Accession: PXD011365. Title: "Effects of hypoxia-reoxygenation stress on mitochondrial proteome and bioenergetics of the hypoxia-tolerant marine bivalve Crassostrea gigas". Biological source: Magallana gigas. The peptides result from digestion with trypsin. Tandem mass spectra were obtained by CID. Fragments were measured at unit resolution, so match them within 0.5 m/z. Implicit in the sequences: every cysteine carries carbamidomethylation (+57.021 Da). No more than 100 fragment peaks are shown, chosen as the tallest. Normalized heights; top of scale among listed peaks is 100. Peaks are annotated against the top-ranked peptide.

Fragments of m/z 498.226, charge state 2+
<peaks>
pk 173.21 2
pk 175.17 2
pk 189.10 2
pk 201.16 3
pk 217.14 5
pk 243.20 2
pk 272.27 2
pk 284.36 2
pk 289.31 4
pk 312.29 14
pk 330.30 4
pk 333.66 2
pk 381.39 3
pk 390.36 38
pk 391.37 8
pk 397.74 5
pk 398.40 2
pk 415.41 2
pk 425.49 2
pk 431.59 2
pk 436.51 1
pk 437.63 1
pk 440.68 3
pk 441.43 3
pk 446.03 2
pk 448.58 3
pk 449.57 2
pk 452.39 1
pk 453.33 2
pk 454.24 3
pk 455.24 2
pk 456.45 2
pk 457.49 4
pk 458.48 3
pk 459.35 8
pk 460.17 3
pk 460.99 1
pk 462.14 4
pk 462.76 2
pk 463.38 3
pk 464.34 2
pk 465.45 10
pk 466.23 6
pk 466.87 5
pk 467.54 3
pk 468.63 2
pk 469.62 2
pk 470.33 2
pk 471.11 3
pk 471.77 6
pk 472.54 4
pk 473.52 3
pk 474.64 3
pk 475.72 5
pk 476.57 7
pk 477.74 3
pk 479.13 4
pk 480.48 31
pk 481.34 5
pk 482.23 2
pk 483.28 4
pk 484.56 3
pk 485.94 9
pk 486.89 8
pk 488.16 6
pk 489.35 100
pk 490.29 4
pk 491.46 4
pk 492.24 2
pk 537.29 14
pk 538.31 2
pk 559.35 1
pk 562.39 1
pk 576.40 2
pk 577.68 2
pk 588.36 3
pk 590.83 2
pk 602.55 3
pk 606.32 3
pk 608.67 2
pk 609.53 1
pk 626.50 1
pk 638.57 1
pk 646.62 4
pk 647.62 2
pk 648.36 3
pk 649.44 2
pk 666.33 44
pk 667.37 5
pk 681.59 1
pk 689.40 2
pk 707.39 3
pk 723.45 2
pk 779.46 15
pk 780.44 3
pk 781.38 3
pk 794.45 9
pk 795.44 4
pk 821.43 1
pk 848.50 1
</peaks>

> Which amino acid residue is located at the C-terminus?
Arginine, i.e. R.

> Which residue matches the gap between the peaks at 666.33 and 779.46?
The step is 113.13; leucine or isoleucine (L/I) has residue mass 113.08 and matches it.

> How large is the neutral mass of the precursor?
With 1.00728 as the proton mass, (m/z − 1.00728) × 2 = 994.437 Da.

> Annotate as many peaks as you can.
ion	m/z
y2 +NR	289.31
y4 +M(+15.99)T	537.29
y5 +E	666.33
y6 +I	779.46
b2 +DT	217.14
b3 +I	330.30
b4 +E	459.35
b5 +M(+15.99)	606.32
b6 +T	707.39
y5-18	648.36
b3-18	312.29
b5-18	588.36
b6-18	689.40
a2	189.10
y3 or y6(2+)	390.36
precursor-18(2+)	489.35
b4 13C	460.17
y4 13C	538.31
y5-18 13C	649.44
y5 13C	667.37
y6 13C	780.44

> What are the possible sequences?
1. DTIEM(+15.99)TNR 99%